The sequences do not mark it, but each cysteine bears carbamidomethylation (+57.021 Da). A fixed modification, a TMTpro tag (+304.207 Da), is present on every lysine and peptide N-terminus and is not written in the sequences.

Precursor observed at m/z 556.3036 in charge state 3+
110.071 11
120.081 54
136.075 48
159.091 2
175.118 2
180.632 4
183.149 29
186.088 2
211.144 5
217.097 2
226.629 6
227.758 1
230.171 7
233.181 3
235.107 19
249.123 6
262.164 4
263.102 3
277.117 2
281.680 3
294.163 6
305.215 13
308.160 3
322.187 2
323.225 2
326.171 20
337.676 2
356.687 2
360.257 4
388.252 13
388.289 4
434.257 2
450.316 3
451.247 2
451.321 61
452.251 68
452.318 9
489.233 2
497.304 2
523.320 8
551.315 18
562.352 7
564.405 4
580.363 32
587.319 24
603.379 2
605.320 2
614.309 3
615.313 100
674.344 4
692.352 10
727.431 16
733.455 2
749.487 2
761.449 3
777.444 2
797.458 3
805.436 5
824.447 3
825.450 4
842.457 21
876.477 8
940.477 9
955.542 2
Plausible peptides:
1. M(ox)YPIDFEK: 99%
Formula: C65[13C]14H121N11[15N]4O21S | Error: -2.6 ppm | Cleavages seen: 7 of 7 | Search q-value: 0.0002 | From protein: Ubiquitin-like modifier-activating enzyme 1 (UBA1, P22314) | Residues: 844-851 | Taxon: Homo sapiens | Neutral mass: 1665.889 Da
Annotated peaks: b2 = 615.313 | b1 = 452.251 | y1 = 451.321 | F immonium = 120.081 | Y immonium = 136.075 | y2 = 580.363 | int(PI-CO) = 183.149 | a2 = 587.319 | y4 = 842.457 | int(PID) = 326.171 | int(DF-CO) = 235.107 | b2-CH4SO = 551.315 | y3 = 727.431 | whole tag = 305.215 | b5 = 940.477 | b5-CH4SO = 876.477 | y2-H2O = 562.352 | int(FE-CO) = 249.123 | int(PI) = 211.144 | b4 = 825.450 | b4-CH4SO = 761.449 | y4-H2O = 824.447 | a4 = 797.458 | int(DF) = 263.102 | y2-H2O++ = 281.680 | int(YPID) = 489.233 | int(FE) = 277.117 | y5 = 955.542

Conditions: This sample is of Homo sapiens origin. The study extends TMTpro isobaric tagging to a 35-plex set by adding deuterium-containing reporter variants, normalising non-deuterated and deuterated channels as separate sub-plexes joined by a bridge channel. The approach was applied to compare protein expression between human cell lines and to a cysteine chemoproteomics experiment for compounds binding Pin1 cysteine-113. Experimental condition: material: cells. Enzyme used for proteolysis: trypsin. The method of fragmentation was HCD.